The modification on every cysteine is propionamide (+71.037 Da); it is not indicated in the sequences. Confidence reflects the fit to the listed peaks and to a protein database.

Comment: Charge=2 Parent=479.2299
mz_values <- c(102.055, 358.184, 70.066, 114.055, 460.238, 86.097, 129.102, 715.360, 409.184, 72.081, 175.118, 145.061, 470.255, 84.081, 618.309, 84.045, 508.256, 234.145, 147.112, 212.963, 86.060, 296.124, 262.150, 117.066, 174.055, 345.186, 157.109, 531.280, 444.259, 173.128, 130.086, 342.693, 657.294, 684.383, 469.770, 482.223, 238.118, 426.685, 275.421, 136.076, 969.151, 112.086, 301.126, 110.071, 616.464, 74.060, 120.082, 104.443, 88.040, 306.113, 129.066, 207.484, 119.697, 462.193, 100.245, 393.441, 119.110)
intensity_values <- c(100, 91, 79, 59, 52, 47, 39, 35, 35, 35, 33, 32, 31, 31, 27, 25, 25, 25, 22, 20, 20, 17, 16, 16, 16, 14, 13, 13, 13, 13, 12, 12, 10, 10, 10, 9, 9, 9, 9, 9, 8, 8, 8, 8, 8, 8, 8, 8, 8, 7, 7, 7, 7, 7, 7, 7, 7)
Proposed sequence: (ac)-AEPSAPESK 99%
Monoisotopic mass: 956.4451 Da; Precursor mass error: +0.2 ppm; Bonds covered: 7 of 8; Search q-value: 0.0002; Taxon: Bos taurus; Residues whose order the peaks leave open: P6-E7
Fragment ions:
- y(1)+, 147.11
- y(2)+, 234.15
- y(4)+, 460.24
- y(5)+, 531.28
- y(6)+, 618.31
- y(7)+, 715.36
- y(7)++, 358.18
- b(1)+, 114.06
- y(1)-H2O+, 129.10
- y(1)-NH3+, 130.09
- a(1)+, 86.06
- int(PSAPE), 482.22
- imm P, 70.07
- imm E-H2O, 84.05
- imm K-NH3, 84.08
- imm E, 102.06

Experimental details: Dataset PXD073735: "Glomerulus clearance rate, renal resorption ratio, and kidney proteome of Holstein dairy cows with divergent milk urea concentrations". Origin (species): Bos taurus. Digestion: trypsin. The data come from Q Exactive HF.